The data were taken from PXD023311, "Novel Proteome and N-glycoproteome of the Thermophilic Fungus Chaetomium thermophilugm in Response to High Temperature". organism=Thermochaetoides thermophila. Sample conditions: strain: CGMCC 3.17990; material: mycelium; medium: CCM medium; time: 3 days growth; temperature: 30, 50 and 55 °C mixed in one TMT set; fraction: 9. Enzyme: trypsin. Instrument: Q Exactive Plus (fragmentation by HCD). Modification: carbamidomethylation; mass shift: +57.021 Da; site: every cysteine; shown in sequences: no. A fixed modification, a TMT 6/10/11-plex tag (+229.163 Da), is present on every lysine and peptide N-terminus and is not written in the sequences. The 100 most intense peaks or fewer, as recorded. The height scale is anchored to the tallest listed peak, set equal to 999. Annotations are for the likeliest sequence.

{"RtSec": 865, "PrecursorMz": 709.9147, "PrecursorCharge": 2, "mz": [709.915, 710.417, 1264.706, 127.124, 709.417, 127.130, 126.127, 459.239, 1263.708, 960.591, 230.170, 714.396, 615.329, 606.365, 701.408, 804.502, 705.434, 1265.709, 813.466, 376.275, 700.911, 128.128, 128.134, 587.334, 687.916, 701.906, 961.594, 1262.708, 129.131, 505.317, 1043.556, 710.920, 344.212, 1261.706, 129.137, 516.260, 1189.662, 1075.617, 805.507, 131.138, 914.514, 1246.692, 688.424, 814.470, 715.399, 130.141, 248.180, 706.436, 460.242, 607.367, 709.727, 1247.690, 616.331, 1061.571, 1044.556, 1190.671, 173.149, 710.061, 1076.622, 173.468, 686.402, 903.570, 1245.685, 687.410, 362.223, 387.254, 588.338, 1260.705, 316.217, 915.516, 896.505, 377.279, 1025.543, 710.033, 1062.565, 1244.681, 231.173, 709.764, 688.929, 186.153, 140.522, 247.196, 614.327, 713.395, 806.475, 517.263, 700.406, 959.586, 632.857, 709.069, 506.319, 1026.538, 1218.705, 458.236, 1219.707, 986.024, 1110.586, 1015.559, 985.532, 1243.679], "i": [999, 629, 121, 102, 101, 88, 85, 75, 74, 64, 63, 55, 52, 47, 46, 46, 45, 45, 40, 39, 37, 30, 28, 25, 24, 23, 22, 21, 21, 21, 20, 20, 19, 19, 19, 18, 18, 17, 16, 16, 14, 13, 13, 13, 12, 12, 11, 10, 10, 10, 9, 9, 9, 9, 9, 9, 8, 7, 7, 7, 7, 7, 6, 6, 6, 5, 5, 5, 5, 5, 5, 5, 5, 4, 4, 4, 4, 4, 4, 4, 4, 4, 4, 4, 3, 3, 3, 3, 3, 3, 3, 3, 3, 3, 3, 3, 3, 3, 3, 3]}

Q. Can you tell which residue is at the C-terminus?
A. Lysine [K].

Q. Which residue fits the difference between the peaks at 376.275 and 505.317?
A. The interval measures 129.042 and matches glutamate (E), residue mass 129.043.

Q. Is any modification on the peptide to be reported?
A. None to report.

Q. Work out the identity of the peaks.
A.
ion	m/z
reporter ion	126.127
reporter ion	127.124
reporter ion	127.130
reporter ion	128.128
reporter ion	128.134
reporter ion	129.131
reporter ion	129.137
reporter ion	130.141
reporter ion	131.138
whole tag	230.170
whole tag 13C	231.173
a1	316.217
b1	344.212
y1	376.275
y1 13C	377.279
b2	459.239
b2 13C	460.242
y2	505.317
y2 13C	506.319
b3	516.260
b3 13C	517.263
a4	587.334
a4 13C	588.338
y3	606.365
y3 13C	607.367
b4	615.329
b4 13C	616.331
a5	686.402
a5 13C	687.410
parent-H2O^2	700.911
parent-NH3^2	701.408
parent-NH3^2 13C	701.906
y4	705.434
y4 13C	706.436
parent^2	709.915
parent^2 13C	710.417
parent^2 13C2	710.920
b5	714.396
b5 13C	715.399
y5	804.502
y5 13C	805.507
b6	813.466
b6 13C	814.470
b7-H2O	896.505
y6	903.570
b7	914.514
b7 13C	915.516
y7	960.591
y7 13C	961.594
a8	1015.559
b8-H2O	1025.543
b8-H2O 13C	1026.538
b8	1043.556
b8 13C	1044.556
y8	1075.617
y8 13C	1076.622

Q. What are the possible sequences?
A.
1) NDGVVVTEK, 0.99

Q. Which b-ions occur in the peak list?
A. b1, b2, b3, b4, b5, b6, b7 and b8.

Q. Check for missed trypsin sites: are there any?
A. No site was missed.

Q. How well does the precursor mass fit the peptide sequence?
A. The m/z calculates to 709.9164, so the error is -2.4 ppm.

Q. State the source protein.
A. P-type Na(+) transporter (CTHT_0030720, G0S451, Chaetomium thermophilum), residues 626 to 634.